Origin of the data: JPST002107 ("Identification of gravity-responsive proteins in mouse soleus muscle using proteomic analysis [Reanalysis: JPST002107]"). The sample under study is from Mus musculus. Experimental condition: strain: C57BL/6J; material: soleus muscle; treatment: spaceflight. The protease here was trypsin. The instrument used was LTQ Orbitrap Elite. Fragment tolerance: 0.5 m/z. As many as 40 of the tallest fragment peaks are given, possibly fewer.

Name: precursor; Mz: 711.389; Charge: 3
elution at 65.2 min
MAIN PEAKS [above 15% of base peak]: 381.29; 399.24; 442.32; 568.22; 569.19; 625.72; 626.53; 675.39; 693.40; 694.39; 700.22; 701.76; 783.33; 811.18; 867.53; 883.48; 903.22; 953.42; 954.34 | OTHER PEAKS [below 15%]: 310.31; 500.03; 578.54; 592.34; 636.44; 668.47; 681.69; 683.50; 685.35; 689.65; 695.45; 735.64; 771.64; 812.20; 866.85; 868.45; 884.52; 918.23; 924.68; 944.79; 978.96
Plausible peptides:
1. LITAIGDVVN(+0.98)HDPAVGDRLR (fairly high)
Mods: deamidation on N10
Bonds covered: 7 of 19
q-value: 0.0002
Taxon: Mus musculus
Order not shown by the fragments: D7-V8, V9-D12, P13-R20
Peak annotations: 883.48 y8 | 675.39 y12²⁺ | 811.18 y15²⁺ +GDV | 867.53 y16²⁺ +I | 903.22 y17²⁺ +A | 953.42 y18²⁺ +T | 399.24 b4 | 569.19 b6 +IG | 783.33 b8 +DV | 568.22 y10²⁺ or b11²⁺ | 625.72 y11²⁺ or b12²⁺ | 884.52 y8 isotope